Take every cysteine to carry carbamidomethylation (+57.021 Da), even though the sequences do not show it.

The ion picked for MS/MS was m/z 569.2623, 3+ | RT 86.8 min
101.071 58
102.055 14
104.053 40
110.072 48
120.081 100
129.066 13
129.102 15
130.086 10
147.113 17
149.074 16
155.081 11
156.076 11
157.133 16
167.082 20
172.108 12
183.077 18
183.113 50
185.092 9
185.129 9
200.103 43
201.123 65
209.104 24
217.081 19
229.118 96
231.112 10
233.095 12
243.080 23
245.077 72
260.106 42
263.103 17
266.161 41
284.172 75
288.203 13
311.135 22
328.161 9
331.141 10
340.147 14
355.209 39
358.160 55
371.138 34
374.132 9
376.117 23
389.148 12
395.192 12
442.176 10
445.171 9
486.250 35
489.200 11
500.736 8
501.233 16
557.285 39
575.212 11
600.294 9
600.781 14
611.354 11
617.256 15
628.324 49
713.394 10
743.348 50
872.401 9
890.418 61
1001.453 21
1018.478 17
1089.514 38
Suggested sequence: LDEMQAQFDAAMAHK
How sure: 0.99
Mods: none
Formula: C72H112N20O24S2
Precursor mass error: +3.0 ppm
Measured neutral mass: 1704.765 Da
Ions assigned: [(120.081, "immonium F"), (229.118, "b2"), (284.172, "y2"), (245.077, "internal-DE"), (201.123, "a2"), (890.418, "y8"), (101.071, "immonium Q"), (358.160, "b3"), (743.348, "y7"), (628.324, "y6"), (110.072, "immonium H"), (200.103, "internal-QA"), (260.106, "internal-MQ"), (266.161, "y2-H2O"), (104.053, "immonium M"), (557.285, "y5"), (355.209, "y3"), (1089.514, "y10"), (486.250, "y4"), (371.138, "internal-EMQ-H2O"), (209.104, "internal-AH"), (376.117, "internal-DEM"), (1001.453, "y9-NH3"), (217.081, "internal-DE-CO"), (1018.478, "y9"), (263.103, "internal-FD"), (147.113, "y1"), (501.233, "y9-NH3²⁺"), (129.102, "y1-H2O"), (617.256, "b5"), (600.781, "y11-NH3²⁺"), (102.055, "immonium E"), (340.147, "b3-H2O"), (389.148, "internal-EMQ"), (172.108, "internal-QA-CO"), (489.200, "b4"), (331.141, "internal-MQA"), (130.086, "y1-NH3"), (872.401, "y8-H2O"), (328.161, "internal-QAQ"), (500.736, "y9-H2O²⁺")]

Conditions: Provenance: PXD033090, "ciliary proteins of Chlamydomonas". Source species: Chlamydomonas reinhardtii. Conditions of this sample: strain: 21gr (CC-1690, mt+); genotype: wild type; material: cilia. The protein sample was treated with trypsin for digestion. Precursors were fragmented using HCD; instrument: Q Exactive HF.